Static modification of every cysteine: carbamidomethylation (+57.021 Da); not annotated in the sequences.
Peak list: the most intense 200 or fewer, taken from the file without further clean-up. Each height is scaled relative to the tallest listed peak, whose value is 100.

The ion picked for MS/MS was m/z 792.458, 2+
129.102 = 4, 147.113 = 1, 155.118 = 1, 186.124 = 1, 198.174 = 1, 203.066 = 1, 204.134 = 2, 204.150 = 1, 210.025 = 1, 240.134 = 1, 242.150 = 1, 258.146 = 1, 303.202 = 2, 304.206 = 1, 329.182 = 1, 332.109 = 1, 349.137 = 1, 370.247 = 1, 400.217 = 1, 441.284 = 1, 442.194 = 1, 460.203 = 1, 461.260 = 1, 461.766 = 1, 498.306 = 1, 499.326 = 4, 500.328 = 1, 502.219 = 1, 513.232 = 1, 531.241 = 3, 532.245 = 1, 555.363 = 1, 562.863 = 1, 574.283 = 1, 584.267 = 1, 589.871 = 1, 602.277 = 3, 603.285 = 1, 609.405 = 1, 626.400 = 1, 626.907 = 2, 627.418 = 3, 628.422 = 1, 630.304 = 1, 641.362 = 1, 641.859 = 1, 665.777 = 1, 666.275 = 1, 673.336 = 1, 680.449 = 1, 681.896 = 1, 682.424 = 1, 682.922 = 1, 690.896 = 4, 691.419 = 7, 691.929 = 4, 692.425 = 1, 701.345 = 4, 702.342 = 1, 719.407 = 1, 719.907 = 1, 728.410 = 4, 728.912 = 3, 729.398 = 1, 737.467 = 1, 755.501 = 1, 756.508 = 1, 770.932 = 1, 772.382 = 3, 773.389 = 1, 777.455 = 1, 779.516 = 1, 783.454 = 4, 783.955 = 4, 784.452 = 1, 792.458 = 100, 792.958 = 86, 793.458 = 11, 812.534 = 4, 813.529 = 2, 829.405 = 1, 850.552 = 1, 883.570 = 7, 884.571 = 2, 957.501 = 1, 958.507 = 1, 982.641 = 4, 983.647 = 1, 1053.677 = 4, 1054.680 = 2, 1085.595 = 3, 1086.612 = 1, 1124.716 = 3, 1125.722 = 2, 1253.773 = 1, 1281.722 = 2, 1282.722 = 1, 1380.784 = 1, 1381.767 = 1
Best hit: SDEKAAVAGKKPVVGK, probability 99%
Modifications: none | Formula: C69H122N20O22 | Share of listed intensity explained: 91% | Backbone bonds with an ion: 13 of 15 | Source protein: Large ribosomal subunit protein uL4 (RPL4, P36578) | Residues: 365-380
Fragment ions: {"147.11": "y1", "204.13": "y2", "303.20": "y3", "499.33": "y5", "627.42": "y6", "812.53": "y8", "883.57": "y9", "982.64": "y10", "1053.68": "y11", "1124.72": "y12", "562.86": "y12^2", "626.91": "y13^2", "203.07": "b2", "332.11": "b3", "460.20": "b4", "531.24": "b5", "602.28": "b6", "701.35": "b7", "772.38": "b8", "829.41": "b9", "957.50": "b10", "1085.60": "b11", "1281.72": "b13", "641.36": "b13^2", "1380.78": "b14", "690.90": "b14^2", "719.41": "b15^2", "129.10": "y1-H2O", "186.12": "y2-H2O", "682.42": "y14-H2O^2", "442.19": "b4-H2O", "513.23": "b5-H2O", "584.27": "b6-H2O", "681.90": "b14-H2O^2", "574.28": "a6", "783.45": "parent-H2O^2", "792.46": "parent^2", "240.13": "int EK-H2O", "242.15": "int AAV", "258.15": "int EK", "329.18": "int EKA", "370.25": "int KAAV", "400.22": "int EKAA", "304.21": "y3 13C", "500.33": "y5 13C", "532.25": "b5 13C", "603.29": "b6 13C", "628.42": "y6 13C", "641.86": "b13^2 13C", "682.92": "y14-H2O^2 13C", "702.34": "b7 13C", "719.91": "b15^2 13C", "773.39": "b8 13C", "783.96": "parent-H2O^2 13C", "784.45": "parent-H2O^2 13C2", "792.96": "parent^2 13C", "793.46": "parent^2 13C2", "884.57": "y9 13C", "958.51": "b10 13C", "983.65": "y10 13C", "1054.68": "y11 13C", "1125.72": "y12 13C", "1282.72": "b13 13C"}

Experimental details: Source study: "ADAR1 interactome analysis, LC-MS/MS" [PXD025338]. Organism of origin: Homo sapiens. Proteins were subjected to digestion with trypsin. Acquisition details: instrument Q Exactive, fragmentation HCD.